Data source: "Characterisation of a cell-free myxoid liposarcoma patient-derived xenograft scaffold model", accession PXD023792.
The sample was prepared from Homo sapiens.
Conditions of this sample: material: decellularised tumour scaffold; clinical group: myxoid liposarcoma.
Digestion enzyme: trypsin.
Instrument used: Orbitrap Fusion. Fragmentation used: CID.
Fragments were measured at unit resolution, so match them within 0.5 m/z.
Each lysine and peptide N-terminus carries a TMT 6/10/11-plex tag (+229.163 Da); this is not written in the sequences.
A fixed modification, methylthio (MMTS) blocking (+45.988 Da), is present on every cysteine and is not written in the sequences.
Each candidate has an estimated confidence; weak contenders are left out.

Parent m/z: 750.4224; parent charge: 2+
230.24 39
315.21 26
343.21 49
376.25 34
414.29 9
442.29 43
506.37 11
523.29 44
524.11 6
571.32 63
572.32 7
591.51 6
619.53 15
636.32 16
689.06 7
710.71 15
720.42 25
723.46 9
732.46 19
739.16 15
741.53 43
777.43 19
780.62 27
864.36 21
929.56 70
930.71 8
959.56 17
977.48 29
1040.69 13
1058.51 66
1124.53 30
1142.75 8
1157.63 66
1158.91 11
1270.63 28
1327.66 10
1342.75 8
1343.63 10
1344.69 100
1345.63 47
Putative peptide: LVECGSLFK [confident]
Modified residues: only the fixed ones
Molecular formula: C62[13C]8H116N12[15N]2O17S2
Theoretical neutral mass: 1498.8293 Da
Mass error: +0.6 ppm
Matched intensity: 68%
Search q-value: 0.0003
Measured neutral mass: 1498.830 Da
Order not shown by the fragments: none
Matched peaks: a1 315.21; b1 343.21; y1 376.25; a2 414.29; b2 442.29; y2-17 506.37; y2 523.29; y2 isotope 524.11; b3 571.32; b3 isotope 572.32; y3 636.32; b4 720.42; y4 723.46; prec-18(2+) 741.53; b5 777.43; y5 780.62; b6 864.36; y6 929.56; y6 isotope 930.71; b7-18 959.56; b7 977.48; y7 1058.51; b8 1124.53; y8 1157.63